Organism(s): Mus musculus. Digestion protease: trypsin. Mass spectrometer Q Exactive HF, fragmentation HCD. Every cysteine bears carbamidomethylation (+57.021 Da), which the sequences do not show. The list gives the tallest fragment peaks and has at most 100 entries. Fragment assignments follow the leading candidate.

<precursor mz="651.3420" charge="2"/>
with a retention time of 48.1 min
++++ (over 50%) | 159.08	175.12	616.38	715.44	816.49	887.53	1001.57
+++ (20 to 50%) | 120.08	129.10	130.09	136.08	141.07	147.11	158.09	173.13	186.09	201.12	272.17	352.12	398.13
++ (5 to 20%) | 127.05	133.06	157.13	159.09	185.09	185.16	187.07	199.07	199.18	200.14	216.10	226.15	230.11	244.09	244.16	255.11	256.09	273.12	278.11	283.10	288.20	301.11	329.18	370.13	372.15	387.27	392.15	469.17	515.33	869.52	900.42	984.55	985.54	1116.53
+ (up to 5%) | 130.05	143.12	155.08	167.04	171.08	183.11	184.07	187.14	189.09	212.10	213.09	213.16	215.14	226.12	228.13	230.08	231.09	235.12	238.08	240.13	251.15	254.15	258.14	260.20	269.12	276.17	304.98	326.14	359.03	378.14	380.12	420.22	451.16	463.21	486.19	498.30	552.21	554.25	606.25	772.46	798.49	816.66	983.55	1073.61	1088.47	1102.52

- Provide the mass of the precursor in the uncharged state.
  With 1.00728 as the proton mass, (m/z − 1.00728) × 2 = 1300.669 Da.

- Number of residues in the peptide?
  Residue count: 13.

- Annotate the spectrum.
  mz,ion
175.12,y1 +R
288.20,y2 +L
387.27,y3 +V
515.33,y4 +Q
616.38,y5 +T
715.44,y6 +V
816.49,y7 +T
887.53,y8 +A
1001.57,y9 +N
230.08,b3 +GGN[Deamidated]
301.11,b4 +A
486.19,b6 +NA
158.09,y1-NH3
498.30,y4-NH3
798.49,y7-H2O
869.52,y8-H2O
984.55,y9-NH3
283.10,b4-H2O
398.13,b5-NH3
469.17,b6-NH3
273.12,a4
159.08,internal N[Deamidated]A-CO
173.13,internal TV-CO
183.11,internal TV-H2O
185.16,internal VL-CO
186.09,internal AN
187.07,internal N[Deamidated]A
200.14,internal QV-CO
201.12,internal TV
212.10,internal TQ-H2O
213.16,internal VL
228.13,internal QV
230.11,internal TQ
244.09,internal GN[Deamidated]A
329.18,internal VTQ
372.15,internal N[Deamidated]ANA

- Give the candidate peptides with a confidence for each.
  1. GGN[Deamidated]ANATVTQVLR - 98%

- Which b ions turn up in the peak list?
  b3, b4 and b6.